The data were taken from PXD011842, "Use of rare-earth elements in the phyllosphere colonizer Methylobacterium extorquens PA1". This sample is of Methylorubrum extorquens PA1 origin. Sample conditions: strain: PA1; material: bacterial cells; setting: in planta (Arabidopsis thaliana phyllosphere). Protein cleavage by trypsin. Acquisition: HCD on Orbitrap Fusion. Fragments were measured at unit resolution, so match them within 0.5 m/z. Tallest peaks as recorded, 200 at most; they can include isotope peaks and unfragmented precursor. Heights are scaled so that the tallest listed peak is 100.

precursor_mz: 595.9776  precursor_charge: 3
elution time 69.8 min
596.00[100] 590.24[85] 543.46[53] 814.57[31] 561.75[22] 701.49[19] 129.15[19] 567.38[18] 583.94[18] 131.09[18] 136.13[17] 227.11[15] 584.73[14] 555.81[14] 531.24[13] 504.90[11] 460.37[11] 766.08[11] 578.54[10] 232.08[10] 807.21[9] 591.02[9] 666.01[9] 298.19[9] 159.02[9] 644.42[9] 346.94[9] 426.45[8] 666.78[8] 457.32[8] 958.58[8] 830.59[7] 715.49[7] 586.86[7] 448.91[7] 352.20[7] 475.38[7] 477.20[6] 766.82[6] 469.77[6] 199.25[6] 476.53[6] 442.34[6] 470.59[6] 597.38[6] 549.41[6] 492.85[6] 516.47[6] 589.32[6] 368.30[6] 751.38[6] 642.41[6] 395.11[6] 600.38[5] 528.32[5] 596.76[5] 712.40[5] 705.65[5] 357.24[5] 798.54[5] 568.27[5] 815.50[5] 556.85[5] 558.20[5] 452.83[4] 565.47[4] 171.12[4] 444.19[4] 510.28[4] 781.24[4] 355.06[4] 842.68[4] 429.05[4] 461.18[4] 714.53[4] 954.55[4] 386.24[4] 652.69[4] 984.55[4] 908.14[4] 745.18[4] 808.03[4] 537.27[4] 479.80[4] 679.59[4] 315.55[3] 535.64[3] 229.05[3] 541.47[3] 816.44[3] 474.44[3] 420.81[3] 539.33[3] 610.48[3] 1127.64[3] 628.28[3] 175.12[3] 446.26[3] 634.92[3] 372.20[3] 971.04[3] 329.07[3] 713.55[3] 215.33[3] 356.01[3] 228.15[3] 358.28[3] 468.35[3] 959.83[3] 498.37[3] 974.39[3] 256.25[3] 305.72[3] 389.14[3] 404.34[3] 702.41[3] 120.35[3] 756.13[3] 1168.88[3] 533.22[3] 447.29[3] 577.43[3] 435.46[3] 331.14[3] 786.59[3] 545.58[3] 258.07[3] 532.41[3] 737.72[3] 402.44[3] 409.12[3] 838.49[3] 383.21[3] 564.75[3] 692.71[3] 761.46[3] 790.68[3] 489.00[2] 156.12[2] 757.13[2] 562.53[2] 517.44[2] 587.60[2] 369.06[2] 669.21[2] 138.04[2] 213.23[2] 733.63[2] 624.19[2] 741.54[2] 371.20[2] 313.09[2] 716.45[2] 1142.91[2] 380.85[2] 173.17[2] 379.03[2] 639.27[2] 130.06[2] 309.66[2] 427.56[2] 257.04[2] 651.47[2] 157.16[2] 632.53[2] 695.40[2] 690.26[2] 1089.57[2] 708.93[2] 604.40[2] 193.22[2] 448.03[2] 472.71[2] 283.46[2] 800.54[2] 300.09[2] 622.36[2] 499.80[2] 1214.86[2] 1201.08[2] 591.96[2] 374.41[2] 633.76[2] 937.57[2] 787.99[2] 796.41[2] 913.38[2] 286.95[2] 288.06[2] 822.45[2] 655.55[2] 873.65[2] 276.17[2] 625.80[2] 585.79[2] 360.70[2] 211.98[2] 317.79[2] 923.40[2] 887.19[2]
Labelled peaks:
m/z 131.09: a2
m/z 159.02: b2
m/z 175.12: y1
m/z 232.08: y2
m/z 346.94: y3
m/z 460.37: y4
m/z 461.18: y4 iso1
m/z 531.24: y5
m/z 532.41: y5 iso1
m/z 543.46: y16(3+)
m/z 590.24: p-H2O(3+)
m/z 644.42: y6
m/z 666.01: y13(2+)
m/z 701.49: y14(2+)
m/z 715.49: y7
m/z 716.45: y7 iso1
m/z 766.08: y15(2+)
m/z 814.57: y16(2+)
m/z 830.59: y8
m/z 958.58: y9
Putative IDs:
1. SAPEAMGALKDALALDGR (near certain, 99%)
Chemical formula: C75H128N22O26S | Mass error: +1.1 ppm | Explained intensity: 28% | Bonds covered: 13 of 17 | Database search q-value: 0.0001 | Residues whose order the peaks leave open: S1-A2, M6-L9